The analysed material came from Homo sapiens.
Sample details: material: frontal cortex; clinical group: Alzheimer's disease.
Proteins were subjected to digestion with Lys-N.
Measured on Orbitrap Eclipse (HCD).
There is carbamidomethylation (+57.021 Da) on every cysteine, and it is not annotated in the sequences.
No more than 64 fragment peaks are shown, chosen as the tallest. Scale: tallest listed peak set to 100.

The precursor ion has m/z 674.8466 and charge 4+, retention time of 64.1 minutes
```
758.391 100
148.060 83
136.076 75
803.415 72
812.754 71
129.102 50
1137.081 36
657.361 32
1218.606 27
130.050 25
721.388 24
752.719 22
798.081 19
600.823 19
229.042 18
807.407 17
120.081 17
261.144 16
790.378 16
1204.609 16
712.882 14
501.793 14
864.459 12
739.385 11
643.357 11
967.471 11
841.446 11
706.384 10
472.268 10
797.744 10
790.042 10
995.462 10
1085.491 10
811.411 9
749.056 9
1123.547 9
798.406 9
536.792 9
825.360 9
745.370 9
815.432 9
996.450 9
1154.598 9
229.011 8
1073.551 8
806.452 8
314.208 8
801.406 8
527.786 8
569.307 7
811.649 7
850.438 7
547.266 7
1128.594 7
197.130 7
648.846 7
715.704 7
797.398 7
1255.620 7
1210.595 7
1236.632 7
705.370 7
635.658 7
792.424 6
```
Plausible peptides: {"KLSRSNEKEQLQGLN(deam)DRFAGYIE": "90%"}
Theoretical neutral mass: 2695.3566 Da; Precursor error: +0.3 ppm; Matched intensity: 58%; Bond coverage: 13 of 22; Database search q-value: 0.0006; Protein: Neurofilament medium polypeptide (NEFM, P07197); Organism: Homo sapiens
Fragment ions:
```
758.391 100 [b20 3+]
148.060 83 [y1]
136.076 75 [imm. Y]
803.415 72 [?]
812.754 71 [b21 3+]
129.102 50 [?]
1137.081 36 [b20 2+]
657.361 32 [b11 2+]
1218.606 27 [b21 2+]
130.050 25 [y1-H2O]
721.388 24 [b12 2+]
752.719 22 [?]
798.081 19 [?]
600.823 19 [b10 2+]
229.042 18 [?]
807.407 17 [?]
120.081 17 [imm. F]
261.144 16 [y2]
790.378 16 [y20 3+ 13C]
1204.609 16 [?]
712.882 14 [b12-NH3 2+]
501.793 14 [?]
864.459 12 [?]
739.385 11 [b19 3+]
643.357 11 [?]
967.471 11 [?]
841.446 11 [?]
706.384 10 [?]
472.268 10 [b8 2+]
797.744 10 [?]
790.042 10 [y20 3+]
995.462 10 [?]
1085.491 10 [y9]
811.411 9 [?]
749.056 9 [?]
1123.547 9 [?]
798.406 9 [b7-NH3]
536.792 9 [b9 2+]
825.360 9 [?]
745.370 9 [?]
815.432 9 [b7]
996.450 9 [?]
1154.598 9 [?]
229.011 8 [?]
1073.551 8 [?]
806.452 8 [b14 2+]
314.208 8 [?]
801.406 8 [?]
527.786 8 [b9-H2O 2+]
569.307 7 [?]
811.649 7 [?]
850.438 7 [b22 3+]
547.266 7 [?]
1128.594 7 [?]
197.130 7 [?]
648.846 7 [b11-NH3 2+]
715.704 7 [b18 3+]
797.398 7 [?]
1255.620 7 [?]
1210.595 7 [?]
1236.632 7 [?]
705.370 7 [?]
635.658 7 [?]
792.424 6 [?]
```